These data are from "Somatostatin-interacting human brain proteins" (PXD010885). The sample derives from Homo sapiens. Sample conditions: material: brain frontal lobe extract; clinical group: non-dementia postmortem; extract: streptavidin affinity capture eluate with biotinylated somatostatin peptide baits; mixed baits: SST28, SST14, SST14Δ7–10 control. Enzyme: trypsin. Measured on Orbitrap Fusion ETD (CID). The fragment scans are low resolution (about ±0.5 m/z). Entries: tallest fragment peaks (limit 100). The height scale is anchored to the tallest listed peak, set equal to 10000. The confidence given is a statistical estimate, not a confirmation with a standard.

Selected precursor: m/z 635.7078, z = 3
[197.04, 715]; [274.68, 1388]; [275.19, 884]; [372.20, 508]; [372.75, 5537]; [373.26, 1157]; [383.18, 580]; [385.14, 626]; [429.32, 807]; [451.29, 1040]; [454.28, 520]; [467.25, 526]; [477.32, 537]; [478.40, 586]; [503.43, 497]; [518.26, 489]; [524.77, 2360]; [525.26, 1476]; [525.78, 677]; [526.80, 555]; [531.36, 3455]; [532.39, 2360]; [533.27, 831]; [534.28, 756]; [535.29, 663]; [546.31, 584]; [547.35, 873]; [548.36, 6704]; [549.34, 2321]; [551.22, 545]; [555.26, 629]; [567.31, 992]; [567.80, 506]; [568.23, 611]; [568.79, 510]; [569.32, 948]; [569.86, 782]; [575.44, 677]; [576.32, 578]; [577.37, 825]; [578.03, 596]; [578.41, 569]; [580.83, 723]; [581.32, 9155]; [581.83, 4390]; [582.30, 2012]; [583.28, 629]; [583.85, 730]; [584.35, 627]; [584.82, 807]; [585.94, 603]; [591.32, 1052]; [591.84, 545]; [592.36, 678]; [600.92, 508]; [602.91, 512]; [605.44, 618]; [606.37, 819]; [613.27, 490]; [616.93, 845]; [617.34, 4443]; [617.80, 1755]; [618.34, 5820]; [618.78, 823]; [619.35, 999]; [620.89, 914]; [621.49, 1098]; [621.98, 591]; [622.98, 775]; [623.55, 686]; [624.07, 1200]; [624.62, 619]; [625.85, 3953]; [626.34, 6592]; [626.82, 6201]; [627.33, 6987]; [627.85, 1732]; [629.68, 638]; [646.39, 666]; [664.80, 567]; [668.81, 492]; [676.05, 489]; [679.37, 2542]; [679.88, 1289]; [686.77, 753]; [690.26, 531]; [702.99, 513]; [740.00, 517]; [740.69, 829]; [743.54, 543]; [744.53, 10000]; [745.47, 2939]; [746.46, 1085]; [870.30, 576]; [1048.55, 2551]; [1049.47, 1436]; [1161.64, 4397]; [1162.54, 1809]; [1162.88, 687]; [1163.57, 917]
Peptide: (+304.21)-EGSIEIDIPVPK(+304.21), 90%
Precursor error: -3.4 ppm
Share of listed intensity explained: 38%
Cleavages seen: 4 of 11
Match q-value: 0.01
Source protein: Methylcrotonoyl-CoA carboxylase subunit alpha, mitochondrial (MCCC1, Q96RQ3)
Protein positions: 624-635
Marked peaks: 744.53 (y4); 581.32 (b8 2+); 548.36 (y2); 372.75 (y4 2+); 1161.64 (b8); 531.36 (y2-NH3); 745.47 (y4 isotope); 1048.55 (b7); 679.37 (b10 2+); 524.77 (b7 2+); 549.34 (y2 isotope); 1162.54 (b8 isotope); 1049.47 (b7 isotope); 274.68 (y2 2+); 451.29 (y1); 620.89 (b9-H2O 2+); 429.32 (y5 2+)